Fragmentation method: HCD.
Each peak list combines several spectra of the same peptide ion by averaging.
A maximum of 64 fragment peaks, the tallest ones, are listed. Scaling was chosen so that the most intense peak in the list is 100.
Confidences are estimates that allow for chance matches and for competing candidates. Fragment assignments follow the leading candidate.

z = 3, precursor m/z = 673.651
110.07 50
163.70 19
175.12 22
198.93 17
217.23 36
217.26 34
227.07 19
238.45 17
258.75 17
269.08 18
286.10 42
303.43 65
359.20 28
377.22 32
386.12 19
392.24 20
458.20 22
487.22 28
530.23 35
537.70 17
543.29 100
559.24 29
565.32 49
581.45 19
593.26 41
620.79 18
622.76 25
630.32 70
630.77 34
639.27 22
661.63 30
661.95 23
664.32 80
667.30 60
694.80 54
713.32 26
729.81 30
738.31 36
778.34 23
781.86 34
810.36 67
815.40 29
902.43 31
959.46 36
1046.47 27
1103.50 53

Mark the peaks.
- H immonium, 110.07
- y1, 175.12
- y3, 359.20
- b9 2+, 487.22
- y5, 543.29
- b11 2+, 559.24
- y13 2+, 620.79
- b13-NH3 2+, 622.76
- y6, 630.32
- y15 2+, 713.32
- b15-H2O 2+, 729.81
- b16-H2O 2+, 778.34
- y16 2+, 781.86
- y17 2+, 810.36
- y8, 815.40
- y9, 902.43
- y10, 959.46
- y11, 1046.47
- y12, 1103.50

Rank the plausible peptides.
(+71.04)-QSLGHGQHGSGSGQSPSPSR
Confidence: 99%

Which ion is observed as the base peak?
m/z 543.29 is identified as y5, representing the last 5 residues (PSPSR), charge 1+.

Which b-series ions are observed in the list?
b9 and b11.

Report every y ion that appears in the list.
y1, y3, y5, y6, y8, y9, y10, y11, y12, y13, y15, y16 and y17.

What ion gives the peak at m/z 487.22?
That peak, m/z 487.22, is b9 2+: the first 9 residues (QSLGHGQHG), charge 2+.